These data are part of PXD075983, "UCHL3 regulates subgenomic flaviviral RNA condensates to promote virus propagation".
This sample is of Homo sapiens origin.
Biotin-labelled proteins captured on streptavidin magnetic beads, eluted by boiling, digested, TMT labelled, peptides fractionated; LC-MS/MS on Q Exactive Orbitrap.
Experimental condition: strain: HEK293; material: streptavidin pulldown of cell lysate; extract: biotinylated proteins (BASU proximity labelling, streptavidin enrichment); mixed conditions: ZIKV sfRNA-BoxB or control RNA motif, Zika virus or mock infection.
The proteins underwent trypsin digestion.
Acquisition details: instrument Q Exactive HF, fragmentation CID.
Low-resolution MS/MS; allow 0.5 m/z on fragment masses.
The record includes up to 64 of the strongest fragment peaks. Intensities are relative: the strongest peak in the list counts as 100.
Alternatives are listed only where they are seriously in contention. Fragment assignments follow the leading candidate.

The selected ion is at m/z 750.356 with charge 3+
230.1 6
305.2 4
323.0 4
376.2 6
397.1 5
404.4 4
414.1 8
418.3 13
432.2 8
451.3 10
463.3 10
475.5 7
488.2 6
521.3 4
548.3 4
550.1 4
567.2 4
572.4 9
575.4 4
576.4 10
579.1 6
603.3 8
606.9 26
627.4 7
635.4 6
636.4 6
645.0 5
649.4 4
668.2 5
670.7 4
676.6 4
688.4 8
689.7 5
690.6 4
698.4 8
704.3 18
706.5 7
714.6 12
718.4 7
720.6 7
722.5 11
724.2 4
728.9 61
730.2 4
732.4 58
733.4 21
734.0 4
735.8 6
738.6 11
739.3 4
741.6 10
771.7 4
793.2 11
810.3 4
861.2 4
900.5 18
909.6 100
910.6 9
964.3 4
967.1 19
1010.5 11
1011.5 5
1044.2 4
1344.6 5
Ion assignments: 451.3: y1 +K(tmtpro), 738.6: y3 +TW, 572.4: y7²⁺, 636.4: y8²⁺ +Q, 728.9: y10²⁺ +GQ, 810.3: y11²⁺ +Y, 861.2: y12²⁺ +T, 909.6: y13²⁺ +P, 606.9: y13³⁺, 967.1: y14²⁺ +D, 1010.5: y15²⁺ +S, 230.1: b2 +ND, 432.2: b4 +SD, 793.2: b7 +PTY, 414.1: b4-H2O
Hits:
1. NDSDPTYGQQGHPNTWK(tmtpro) (near certain, 99%)
Modified residues: a TMTpro tag on K17 | Formula: C91[13C]7H142N26[15N]2O33 | Monoisotopic mass: 2248.0470 Da | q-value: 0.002 | Protein match: Lipoma-preferred partner (LPP, Q93052) | Location: 311-327 | Measured neutral mass: 2248.046 Da